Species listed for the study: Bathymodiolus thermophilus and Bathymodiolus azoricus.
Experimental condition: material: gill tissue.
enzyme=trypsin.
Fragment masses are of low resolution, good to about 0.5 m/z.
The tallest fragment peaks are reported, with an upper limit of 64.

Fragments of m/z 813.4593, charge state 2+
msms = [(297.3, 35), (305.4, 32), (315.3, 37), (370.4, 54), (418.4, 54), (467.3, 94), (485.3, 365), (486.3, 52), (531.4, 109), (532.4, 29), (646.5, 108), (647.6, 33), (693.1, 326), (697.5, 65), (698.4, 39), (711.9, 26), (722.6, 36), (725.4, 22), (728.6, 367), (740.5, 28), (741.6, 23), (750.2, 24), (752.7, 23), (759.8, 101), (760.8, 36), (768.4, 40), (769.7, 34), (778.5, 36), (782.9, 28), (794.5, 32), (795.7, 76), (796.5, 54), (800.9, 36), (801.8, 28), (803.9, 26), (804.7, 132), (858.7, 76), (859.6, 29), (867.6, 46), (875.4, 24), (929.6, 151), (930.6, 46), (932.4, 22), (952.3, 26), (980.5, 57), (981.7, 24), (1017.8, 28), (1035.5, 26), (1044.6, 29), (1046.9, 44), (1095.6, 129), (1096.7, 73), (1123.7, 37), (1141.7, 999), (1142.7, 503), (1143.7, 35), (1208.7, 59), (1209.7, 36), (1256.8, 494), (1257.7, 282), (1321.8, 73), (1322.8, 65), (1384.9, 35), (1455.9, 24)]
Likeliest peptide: AVAKDPDAVIDILTGK
Match confidence: 99%
PTMs: none
Formula: C72H124N18O24
Share of listed intensity explained: 86%
Bond coverage: 12 of 15
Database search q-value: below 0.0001
Identified fragments: 370.4: b4+; 418.4: y4+; 467.3: b5-H2O+; 485.3: b5+; 486.3: b5+ M+1; 531.4: y5+; 532.4: y5+ M+1; 646.5: y6+; 647.6: y6+ M+1; 693.1: y13++; 697.5: b7+; 728.6: y14++; 759.8: y7+; 760.8: y7+ M+1; 768.4: b8+; 804.7: parent-H2O++; 858.7: y8+; 859.6: y8+ M+1; 867.6: b9+; 929.6: y9+; 930.6: y9+ M+1; 980.5: b10+; 981.7: b10+ M+1; 1044.6: y10+; 1095.6: b11+; 1096.7: b11+ M+1; 1123.7: y11-H2O+; 1141.7: y11+; 1142.7: y11+ M+1; 1208.7: b12+; 1209.7: b12+ M+1; 1256.8: y12+; 1257.7: y12+ M+1; 1321.8: b13+; 1322.8: b13+ M+1; 1384.9: y13+; 1455.9: y14+